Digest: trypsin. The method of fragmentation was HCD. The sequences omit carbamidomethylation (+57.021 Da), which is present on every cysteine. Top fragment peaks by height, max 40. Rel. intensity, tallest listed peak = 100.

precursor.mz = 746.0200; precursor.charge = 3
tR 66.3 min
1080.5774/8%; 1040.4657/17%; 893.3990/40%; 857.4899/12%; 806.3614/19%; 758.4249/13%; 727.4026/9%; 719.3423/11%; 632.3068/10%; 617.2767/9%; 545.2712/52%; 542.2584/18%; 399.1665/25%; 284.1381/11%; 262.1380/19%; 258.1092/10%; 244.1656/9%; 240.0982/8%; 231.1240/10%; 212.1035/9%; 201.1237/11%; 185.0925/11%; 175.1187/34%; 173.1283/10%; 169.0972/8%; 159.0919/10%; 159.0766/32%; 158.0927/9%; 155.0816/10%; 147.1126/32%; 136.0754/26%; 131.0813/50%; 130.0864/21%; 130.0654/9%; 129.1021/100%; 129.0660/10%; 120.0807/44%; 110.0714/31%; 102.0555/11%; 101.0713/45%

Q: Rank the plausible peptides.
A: SAQETVKHSDLFSSSSPWDK 99%

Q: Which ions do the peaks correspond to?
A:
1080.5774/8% ?; 1040.4657/17% y9; 893.3990/40% y8; 857.4899/12% ?; 806.3614/19% y7; 758.4249/13% ?; 727.4026/9% ?; 719.3423/11% y6; 632.3068/10% y5; 617.2767/9% ?; 545.2712/52% y4; 542.2584/18% b10++; 399.1665/25% internal PWD; 284.1381/11% internal PW; 262.1380/19% y2; 258.1092/10% internal QE; 244.1656/9% ?; 240.0982/8% internal QE-H2O; 231.1240/10% ?; 212.1035/9% ?; 201.1237/11% internal TV; 185.0925/11% internal SP; 175.1187/34% ?; 173.1283/10% internal TV-CO; 169.0972/8% ?; 159.0919/10% imm. W; 159.0766/32% b2; 158.0927/9% ?; 155.0816/10% ?; 147.1126/32% y1; 136.0754/26% ?; 131.0813/50% a2; 130.0864/21% y1-NH3; 130.0654/9% ?; 129.1021/100% y1-H2O; 129.0660/10% ?; 120.0807/44% imm. F; 110.0714/31% imm. H; 102.0555/11% imm. E; 101.0713/45% imm. Q

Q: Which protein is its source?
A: WASH complex subunit 2A (WASHC2A, Q641Q2), residues 772 to 791 (not unique: other genes encoding it, 1).

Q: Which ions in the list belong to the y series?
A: y1, y2, y4, y5, y6, y7, y8 and y9.

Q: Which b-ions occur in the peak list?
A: b2 and b10.

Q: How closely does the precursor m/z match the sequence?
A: A theoretical m/z of 746.0221 puts the error at -2.8 ppm.